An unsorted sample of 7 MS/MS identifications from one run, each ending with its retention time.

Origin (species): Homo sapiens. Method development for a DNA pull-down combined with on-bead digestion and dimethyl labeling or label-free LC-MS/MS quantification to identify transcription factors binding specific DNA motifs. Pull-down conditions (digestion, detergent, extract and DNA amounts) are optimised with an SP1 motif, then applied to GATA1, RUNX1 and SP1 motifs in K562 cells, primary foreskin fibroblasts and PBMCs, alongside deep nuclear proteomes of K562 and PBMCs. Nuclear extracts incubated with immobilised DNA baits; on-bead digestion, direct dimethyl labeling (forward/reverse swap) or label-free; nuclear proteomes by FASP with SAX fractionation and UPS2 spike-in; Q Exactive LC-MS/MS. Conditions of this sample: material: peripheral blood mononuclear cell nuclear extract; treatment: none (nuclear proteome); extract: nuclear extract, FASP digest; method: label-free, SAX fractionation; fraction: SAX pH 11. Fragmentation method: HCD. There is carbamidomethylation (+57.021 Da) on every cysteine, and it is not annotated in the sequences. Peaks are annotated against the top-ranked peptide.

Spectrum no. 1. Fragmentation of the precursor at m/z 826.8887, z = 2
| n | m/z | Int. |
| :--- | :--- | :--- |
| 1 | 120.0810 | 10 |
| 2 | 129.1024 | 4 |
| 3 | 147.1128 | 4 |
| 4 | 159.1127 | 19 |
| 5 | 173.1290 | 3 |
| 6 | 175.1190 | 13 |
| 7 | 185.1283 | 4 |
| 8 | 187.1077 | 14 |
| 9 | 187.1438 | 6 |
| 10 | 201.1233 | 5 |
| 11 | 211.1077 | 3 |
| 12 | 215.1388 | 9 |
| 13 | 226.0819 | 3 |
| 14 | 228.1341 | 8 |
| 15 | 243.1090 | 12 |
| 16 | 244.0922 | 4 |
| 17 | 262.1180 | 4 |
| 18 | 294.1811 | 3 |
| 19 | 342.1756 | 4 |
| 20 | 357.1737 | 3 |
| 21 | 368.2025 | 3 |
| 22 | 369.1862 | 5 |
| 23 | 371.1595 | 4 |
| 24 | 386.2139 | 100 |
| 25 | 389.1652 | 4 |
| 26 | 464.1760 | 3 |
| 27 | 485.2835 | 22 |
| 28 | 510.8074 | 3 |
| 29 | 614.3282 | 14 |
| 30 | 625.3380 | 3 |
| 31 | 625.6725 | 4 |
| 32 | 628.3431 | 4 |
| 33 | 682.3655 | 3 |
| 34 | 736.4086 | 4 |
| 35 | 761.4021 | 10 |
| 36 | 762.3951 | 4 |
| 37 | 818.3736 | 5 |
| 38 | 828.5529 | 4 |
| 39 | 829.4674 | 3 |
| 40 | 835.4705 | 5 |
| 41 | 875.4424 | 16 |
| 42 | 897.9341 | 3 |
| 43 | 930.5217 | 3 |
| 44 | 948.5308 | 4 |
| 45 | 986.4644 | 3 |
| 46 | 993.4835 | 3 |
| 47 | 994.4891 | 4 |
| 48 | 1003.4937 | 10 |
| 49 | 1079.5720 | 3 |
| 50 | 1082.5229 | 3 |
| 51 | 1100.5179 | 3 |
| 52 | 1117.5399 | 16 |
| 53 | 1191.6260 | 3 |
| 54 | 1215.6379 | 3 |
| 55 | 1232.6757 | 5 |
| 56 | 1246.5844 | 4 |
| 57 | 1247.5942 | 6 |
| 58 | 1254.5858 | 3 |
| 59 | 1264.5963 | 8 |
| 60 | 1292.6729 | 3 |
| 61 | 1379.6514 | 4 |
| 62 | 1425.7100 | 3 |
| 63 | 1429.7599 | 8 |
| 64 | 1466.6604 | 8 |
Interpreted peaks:
m/z 175.12: y(1) +R
m/z 386.21: y(3) +PN
m/z 485.28: y(4) +V
m/z 614.33: y(5) +E
m/z 761.40: y(6) +F
m/z 875.44: y(7) +N
m/z 1003.49: y(8) +Q
m/z 1117.54: y(9) +N
m/z 1264.60: y(10) +F
m/z 1379.65: y(11) +D
m/z 1466.66: y(12) +S
m/z 187.11: b(2) +SV
m/z 389.17: b(4) +SD
m/z 368.20: y(3)-H2O
m/z 369.19: y(3)-NH3
m/z 986.46: y(8)-NH3
m/z 1100.52: y(9)-NH3
m/z 1246.58: y(10)-H2O
m/z 1247.59: y(10)-NH3
m/z 371.16: b(4)-H2O
m/z 159.11: a(2)
m/z 818.37: precursor-NH3++
m/z 243.11: NQ internal
m/z 262.12: FN internal
m/z 464.18: SDFN internal
m/z 120.08: imm F
Call: SVSDFNQNFEVPNR - 99%
Recorded at 175.4 min

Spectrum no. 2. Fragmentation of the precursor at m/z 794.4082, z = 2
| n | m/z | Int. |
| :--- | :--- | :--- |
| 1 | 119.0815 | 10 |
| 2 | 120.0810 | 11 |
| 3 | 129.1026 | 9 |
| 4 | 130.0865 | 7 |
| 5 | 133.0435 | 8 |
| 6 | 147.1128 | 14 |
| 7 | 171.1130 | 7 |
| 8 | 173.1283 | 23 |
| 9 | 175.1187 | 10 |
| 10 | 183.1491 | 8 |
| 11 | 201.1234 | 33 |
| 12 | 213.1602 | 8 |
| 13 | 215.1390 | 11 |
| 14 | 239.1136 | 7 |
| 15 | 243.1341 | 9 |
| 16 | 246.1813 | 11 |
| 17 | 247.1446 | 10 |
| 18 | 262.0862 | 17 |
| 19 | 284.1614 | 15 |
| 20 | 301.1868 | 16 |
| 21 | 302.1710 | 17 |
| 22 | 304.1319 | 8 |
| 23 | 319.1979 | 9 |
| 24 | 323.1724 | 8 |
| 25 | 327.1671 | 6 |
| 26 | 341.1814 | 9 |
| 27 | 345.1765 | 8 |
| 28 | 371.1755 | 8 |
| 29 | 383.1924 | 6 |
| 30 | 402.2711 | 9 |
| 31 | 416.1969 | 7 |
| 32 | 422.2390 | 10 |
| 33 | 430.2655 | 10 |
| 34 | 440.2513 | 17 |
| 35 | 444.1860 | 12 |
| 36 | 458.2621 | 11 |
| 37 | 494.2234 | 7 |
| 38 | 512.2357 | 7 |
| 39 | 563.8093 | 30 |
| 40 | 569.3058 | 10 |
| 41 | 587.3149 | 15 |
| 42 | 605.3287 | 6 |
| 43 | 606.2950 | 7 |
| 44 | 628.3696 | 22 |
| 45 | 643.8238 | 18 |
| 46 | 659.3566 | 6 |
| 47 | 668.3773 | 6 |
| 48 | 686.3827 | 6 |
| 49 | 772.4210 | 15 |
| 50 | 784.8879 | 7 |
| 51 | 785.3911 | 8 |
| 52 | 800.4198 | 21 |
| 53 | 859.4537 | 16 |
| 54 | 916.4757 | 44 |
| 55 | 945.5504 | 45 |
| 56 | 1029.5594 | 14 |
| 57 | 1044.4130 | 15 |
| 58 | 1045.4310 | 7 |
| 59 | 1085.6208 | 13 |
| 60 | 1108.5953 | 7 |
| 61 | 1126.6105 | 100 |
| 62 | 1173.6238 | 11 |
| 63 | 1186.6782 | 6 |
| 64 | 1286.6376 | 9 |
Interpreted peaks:
m/z 147.11: y(1) +K
m/z 246.18: y(2) +V
m/z 402.27: y(4) +GV
m/z 628.37: y(6) +PE
m/z 772.42: y(8) +GS
m/z 859.45: y(9) +S
m/z 916.48: y(10) +G
m/z 1029.56: y(11) +L
m/z 1126.61: y(12) +P
m/z 563.81: y(12)++
m/z 1286.64: y(13) +C
m/z 643.82: y(13)++
m/z 201.12: b(2) +SL
m/z 302.17: b(3) +T
m/z 129.10: y(1)-H2O
m/z 130.09: y(1)-NH3
m/z 1108.60: y(12)-H2O
m/z 284.16: b(3)-H2O
m/z 173.13: a(2)
m/z 171.11: LG internal
m/z 215.14: LT internal
m/z 262.09: TC internal
m/z 371.18: CPL internal
m/z 383.19: PEGV internal
m/z 133.04: imm C(cam)
Call: SLTCPLGSGSPEGVVK - 99%
Recorded at 165.0 min

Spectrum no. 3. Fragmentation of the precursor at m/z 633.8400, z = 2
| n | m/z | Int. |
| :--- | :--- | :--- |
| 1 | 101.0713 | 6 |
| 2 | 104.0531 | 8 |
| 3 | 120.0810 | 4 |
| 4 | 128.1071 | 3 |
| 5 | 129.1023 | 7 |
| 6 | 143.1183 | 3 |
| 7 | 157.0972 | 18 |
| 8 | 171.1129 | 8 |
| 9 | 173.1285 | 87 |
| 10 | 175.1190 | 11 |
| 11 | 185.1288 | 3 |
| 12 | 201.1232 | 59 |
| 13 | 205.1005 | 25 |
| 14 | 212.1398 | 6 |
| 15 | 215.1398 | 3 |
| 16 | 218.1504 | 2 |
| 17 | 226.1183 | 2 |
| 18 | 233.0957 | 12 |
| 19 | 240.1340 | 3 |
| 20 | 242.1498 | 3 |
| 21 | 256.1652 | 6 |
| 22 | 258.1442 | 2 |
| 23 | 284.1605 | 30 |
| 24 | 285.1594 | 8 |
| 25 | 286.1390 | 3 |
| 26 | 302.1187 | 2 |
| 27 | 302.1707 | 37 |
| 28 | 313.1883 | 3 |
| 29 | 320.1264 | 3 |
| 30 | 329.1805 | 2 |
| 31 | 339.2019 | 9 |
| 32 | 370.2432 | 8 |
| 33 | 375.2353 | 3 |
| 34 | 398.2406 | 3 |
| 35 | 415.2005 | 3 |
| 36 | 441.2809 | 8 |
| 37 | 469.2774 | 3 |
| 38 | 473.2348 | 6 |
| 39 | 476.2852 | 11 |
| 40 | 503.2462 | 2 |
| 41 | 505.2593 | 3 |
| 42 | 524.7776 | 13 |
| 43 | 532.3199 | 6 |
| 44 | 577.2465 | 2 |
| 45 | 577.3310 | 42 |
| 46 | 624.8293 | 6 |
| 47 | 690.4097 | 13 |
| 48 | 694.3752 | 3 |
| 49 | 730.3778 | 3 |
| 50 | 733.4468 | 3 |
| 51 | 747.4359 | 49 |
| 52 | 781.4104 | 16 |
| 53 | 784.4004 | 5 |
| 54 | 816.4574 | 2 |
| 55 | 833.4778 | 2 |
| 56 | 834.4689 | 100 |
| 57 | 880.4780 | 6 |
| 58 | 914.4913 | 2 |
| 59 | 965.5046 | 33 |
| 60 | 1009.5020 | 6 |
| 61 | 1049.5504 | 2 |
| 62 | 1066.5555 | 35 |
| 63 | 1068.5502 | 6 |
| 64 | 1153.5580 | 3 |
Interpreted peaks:
m/z 175.12: y(1) +R
m/z 375.24: y(3) +SL
m/z 476.29: y(4) +T
m/z 577.33: y(5) +T
m/z 690.41: y(6) +I
m/z 747.44: y(7) +G
m/z 834.47: y(8) +S
m/z 965.50: y(9) +M
m/z 1066.56: y(10) +T
m/z 201.12: b(2) +SL
m/z 302.17: b(3) +T
m/z 816.46: y(8)-H2O
m/z 524.78: y(10)-H2O++
m/z 284.16: b(3)-H2O
m/z 415.20: b(4)-H2O
m/z 173.13: a(2)
m/z 624.83: precursor-H2O++
m/z 205.10: TM-CO internal
m/z 215.14: LT internal
m/z 233.10: TM internal
m/z 240.13: SGI-H2O internal
m/z 258.14: SGI internal
m/z 302.12: TMS-H2O internal
m/z 320.13: TMS internal
m/z 104.05: imm M
Call: SLTMSGITTSLR - 99%
Probable co-eluting peptide: IGDTVSFSIEAK, charge 2, m/z 633.83; its peaks: b(2) 171.11, y(2) 218.15, b(3) 286.14, y(6) 694.38, y(7) 781.41, y(8) 880.48
Recorded at 192.9 min

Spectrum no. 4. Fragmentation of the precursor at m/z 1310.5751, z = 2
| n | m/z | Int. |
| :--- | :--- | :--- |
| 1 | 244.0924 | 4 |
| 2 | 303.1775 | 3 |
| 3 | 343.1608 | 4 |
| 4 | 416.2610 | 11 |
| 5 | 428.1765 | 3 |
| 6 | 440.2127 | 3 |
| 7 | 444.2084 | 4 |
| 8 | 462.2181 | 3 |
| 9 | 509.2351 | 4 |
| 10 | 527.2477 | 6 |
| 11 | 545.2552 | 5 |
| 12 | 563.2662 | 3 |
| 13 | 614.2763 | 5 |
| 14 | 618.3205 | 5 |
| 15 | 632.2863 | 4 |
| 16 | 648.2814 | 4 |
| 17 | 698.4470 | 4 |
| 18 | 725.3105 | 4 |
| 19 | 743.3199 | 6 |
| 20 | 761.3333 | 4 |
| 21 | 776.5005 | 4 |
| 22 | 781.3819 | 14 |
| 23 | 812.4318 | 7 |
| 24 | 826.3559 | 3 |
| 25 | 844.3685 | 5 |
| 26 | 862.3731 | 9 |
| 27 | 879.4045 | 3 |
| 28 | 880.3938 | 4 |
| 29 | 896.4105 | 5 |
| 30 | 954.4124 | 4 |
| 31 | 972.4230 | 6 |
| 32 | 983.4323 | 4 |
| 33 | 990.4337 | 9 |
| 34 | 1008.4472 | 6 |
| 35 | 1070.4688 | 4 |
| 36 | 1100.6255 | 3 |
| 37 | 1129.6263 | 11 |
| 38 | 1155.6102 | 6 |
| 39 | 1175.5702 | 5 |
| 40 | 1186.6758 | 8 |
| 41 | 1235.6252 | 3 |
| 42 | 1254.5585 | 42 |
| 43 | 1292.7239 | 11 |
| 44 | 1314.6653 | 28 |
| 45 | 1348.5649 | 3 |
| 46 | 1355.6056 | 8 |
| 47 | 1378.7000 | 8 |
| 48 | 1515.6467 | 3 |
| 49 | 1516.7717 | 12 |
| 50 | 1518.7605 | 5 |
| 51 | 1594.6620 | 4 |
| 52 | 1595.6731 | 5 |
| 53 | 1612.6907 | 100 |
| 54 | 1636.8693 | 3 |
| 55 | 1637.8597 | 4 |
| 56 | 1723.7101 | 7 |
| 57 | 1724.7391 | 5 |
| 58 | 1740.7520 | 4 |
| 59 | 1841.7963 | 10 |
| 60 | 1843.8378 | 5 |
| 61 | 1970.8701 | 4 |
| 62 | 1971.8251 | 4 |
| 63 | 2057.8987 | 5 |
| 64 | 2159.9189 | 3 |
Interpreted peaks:
m/z 303.18: y(2) +QR
m/z 416.26: y(3) +L
m/z 618.32: y(5) +SD
m/z 781.38: y(6) +Y
m/z 896.41: y(7) +D
m/z 983.43: y(8) +S
m/z 1070.47: y(9) +S
m/z 1254.56: y(11) +PS
m/z 1355.61: y(12) +T
m/z 1515.65: y(13) +C
m/z 1612.69: y(14) +P
m/z 1740.75: y(15) +Q
m/z 1841.80: y(16) +T
m/z 462.22: b(5)
m/z 563.27: b(6) +T
m/z 880.39: b(9) +SET
m/z 1008.45: b(10) +Q
m/z 1724.74: b(17)
m/z 1595.67: y(14)-NH3
m/z 1723.71: y(15)-NH3
m/z 244.09: b(3)-H2O
m/z 343.16: b(4)-H2O
m/z 444.21: b(5)-H2O
m/z 545.26: b(6)-H2O
m/z 632.29: b(7)-H2O
m/z 761.33: b(8)-H2O
m/z 862.37: b(9)-H2O
m/z 990.43: b(10)-H2O
m/z 1348.56: b(13)-H2O
Call: SSSVTTSETQPCTPSSSDYSDLQR - 99%
Recorded at 137.1 min

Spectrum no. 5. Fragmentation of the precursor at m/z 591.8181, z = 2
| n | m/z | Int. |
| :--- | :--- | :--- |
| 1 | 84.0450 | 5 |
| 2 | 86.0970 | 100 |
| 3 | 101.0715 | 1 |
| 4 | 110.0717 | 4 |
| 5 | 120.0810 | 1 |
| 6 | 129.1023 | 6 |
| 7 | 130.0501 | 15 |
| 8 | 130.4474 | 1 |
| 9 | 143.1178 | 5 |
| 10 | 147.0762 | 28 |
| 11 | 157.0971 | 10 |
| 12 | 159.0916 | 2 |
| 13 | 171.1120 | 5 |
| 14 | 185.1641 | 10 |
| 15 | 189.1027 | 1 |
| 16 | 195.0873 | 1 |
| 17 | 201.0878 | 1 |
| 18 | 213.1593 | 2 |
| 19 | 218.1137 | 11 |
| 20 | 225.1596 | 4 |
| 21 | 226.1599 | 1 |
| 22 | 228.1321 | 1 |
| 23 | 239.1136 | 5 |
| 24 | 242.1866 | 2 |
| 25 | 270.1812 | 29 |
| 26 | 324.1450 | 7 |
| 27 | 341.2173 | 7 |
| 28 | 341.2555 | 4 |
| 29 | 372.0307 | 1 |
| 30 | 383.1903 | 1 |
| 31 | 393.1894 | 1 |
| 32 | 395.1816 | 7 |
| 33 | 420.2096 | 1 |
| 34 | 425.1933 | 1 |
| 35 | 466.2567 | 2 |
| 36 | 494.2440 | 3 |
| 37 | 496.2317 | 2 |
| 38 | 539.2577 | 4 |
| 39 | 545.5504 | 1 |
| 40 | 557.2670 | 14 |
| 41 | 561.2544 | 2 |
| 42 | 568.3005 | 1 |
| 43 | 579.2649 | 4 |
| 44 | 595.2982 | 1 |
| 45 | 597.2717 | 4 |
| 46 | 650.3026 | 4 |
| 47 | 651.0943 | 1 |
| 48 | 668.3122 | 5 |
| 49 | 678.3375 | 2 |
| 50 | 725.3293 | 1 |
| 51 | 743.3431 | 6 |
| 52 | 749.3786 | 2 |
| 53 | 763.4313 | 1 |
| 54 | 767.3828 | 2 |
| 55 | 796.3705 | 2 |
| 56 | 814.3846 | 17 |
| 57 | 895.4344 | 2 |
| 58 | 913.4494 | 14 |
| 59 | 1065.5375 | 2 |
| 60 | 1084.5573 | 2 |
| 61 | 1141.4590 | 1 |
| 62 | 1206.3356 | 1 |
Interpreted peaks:
m/z 147.08: y(1) +Q
m/z 218.11: y(2) +A
m/z 420.21: y(4) +TT
m/z 557.27: y(5) +H
m/z 743.34: y(6) +W
m/z 814.38: y(7) +A
m/z 913.45: y(8) +V
m/z 157.10: b(2) +VG
m/z 270.18: b(3) +I
m/z 763.43: b(7)
m/z 130.05: y(1)-NH3
m/z 201.09: y(2)-NH3
m/z 539.26: y(5)-H2O
m/z 725.33: y(6)-H2O
m/z 796.37: y(7)-H2O
m/z 895.43: y(8)-H2O
m/z 1065.54: y(10)-H2O
m/z 129.10: a(2)
m/z 242.19: a(3)
m/z 143.12: GI-CO internal
m/z 171.11: GI internal
m/z 185.16: IV-CO internal
m/z 213.16: IV internal
m/z 239.11: HT internal
m/z 324.15: WH internal
m/z 341.22: GIVA internal
m/z 395.18: AWH internal
m/z 425.19: WHT internal
m/z 496.23: AWHT internal
m/z 84.05: imm Q-NH3
m/z 86.10: imm L/I
m/z 101.07: imm Q
m/z 110.07: imm H
m/z 159.09: imm W
Call: VGIVAWHTTAQ - 99%
Recorded at 138.5 min

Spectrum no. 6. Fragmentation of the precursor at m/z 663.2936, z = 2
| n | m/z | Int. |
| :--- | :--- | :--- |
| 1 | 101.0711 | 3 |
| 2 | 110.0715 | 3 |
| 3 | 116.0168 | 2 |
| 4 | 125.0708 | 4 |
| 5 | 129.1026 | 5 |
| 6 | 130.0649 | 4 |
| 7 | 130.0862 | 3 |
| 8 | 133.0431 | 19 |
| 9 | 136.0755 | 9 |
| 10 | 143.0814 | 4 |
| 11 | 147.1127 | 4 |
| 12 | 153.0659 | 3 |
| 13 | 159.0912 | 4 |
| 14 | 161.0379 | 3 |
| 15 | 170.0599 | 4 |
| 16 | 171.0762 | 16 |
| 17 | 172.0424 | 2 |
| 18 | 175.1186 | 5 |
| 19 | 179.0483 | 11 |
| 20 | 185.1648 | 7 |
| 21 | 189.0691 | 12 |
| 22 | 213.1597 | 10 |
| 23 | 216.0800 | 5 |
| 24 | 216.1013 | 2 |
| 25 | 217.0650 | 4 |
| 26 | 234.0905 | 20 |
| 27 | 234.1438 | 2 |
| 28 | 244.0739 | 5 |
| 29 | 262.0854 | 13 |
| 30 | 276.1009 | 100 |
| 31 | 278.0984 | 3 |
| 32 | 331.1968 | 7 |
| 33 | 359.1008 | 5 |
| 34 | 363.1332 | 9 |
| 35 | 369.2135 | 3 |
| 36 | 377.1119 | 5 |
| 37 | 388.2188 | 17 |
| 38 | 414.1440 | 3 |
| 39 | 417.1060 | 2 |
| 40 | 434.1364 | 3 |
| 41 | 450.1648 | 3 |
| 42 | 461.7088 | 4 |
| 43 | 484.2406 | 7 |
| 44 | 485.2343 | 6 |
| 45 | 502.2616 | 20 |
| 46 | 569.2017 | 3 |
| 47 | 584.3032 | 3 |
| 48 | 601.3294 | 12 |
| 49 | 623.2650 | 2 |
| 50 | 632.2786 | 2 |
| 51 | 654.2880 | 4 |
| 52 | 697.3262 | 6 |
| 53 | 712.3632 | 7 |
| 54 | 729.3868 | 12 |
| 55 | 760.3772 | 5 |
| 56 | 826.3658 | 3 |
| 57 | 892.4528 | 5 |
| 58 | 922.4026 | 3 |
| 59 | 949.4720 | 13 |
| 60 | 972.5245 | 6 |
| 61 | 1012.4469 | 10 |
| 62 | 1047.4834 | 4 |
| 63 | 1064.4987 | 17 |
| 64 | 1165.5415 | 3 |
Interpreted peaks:
m/z 147.11: y(1) +K
m/z 234.14: y(2) +S
m/z 331.20: y(3) +P
m/z 388.22: y(4) +G
m/z 502.26: y(5) +N
m/z 601.33: y(6) +V
m/z 729.39: y(7) +Q
m/z 892.45: y(8) +Y
m/z 949.47: y(9) +G
m/z 1064.50: y(10) +D
m/z 1165.54: y(11) +T
m/z 262.09: b(2) +CT
m/z 377.11: b(3) +D
m/z 434.14: b(4) +G
m/z 129.10: y(1)-H2O
m/z 130.09: y(1)-NH3
m/z 485.23: y(5)-NH3
m/z 584.30: y(6)-NH3
m/z 712.36: y(7)-NH3
m/z 244.07: b(2)-H2O
m/z 359.10: b(3)-H2O
m/z 133.04: a(1)
m/z 234.09: a(2)
m/z 654.29: precursor-H2O++
m/z 101.07: imm Q
m/z 136.08: imm Y
Call: CTDGYQVNGPSK - 99%
Recorded at 41.5 min

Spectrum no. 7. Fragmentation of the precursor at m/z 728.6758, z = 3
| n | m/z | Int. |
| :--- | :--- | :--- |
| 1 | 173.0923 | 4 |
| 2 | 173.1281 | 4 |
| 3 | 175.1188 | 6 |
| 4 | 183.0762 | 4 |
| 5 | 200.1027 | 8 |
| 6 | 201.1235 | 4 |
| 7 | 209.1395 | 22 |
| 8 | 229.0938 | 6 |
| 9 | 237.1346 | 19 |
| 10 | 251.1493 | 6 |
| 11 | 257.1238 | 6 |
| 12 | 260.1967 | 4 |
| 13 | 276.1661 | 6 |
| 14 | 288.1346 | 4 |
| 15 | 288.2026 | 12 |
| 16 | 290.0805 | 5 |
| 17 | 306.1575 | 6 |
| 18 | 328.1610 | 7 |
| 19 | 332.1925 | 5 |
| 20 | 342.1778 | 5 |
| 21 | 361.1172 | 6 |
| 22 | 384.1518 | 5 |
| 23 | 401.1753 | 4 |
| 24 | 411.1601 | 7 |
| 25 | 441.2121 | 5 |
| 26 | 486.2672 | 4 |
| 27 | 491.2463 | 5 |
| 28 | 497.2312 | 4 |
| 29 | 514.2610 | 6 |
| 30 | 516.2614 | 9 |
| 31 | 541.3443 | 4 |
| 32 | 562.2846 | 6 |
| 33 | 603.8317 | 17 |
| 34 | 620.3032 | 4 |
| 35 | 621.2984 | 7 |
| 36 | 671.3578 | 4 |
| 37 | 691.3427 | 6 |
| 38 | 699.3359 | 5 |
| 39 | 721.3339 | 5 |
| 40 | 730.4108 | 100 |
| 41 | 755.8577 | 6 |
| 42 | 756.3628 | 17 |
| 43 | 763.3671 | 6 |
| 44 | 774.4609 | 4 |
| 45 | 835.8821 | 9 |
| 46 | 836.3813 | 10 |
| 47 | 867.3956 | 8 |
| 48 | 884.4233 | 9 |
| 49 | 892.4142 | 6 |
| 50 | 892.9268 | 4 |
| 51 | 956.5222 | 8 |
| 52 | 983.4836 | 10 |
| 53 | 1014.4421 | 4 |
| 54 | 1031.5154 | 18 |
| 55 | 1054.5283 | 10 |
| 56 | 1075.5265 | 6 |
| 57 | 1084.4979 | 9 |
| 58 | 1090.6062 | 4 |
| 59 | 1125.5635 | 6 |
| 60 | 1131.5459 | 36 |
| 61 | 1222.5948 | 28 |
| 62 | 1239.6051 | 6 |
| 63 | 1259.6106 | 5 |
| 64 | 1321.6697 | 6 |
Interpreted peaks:
m/z 491.25: y(4)
m/z 562.28: y(5) +A
m/z 699.34: y(6) +H
m/z 756.36: y(7) +G
m/z 884.42: y(8) +Q
m/z 983.48: y(9) +V
m/z 1054.53: y(10) +A
m/z 1125.56: y(11) +A
m/z 1239.61: y(12) +N
m/z 620.30: y(12)++
m/z 691.34: y(14)++ +AA
m/z 755.86: y(15)++ +E
m/z 835.88: y(16)++ +C
m/z 892.41: y(17)++ +L
m/z 173.09: b(2) +AT
m/z 401.18: b(4) +NN
m/z 514.26: b(5) +L
m/z 867.40: y(8)-NH3
m/z 1222.59: y(12)-NH3
m/z 384.15: b(4)-NH3
m/z 497.23: b(5)-NH3
m/z 486.27: a(5)
m/z 257.12: AAN internal
m/z 328.16: AANA internal
m/z 342.18: NNL internal
m/z 361.12: CEA internal
m/z 836.38: y(16)++ iso1
Call: ATNNLCEAANAAVQGHASQEK - 99%
Recorded at 115.9 min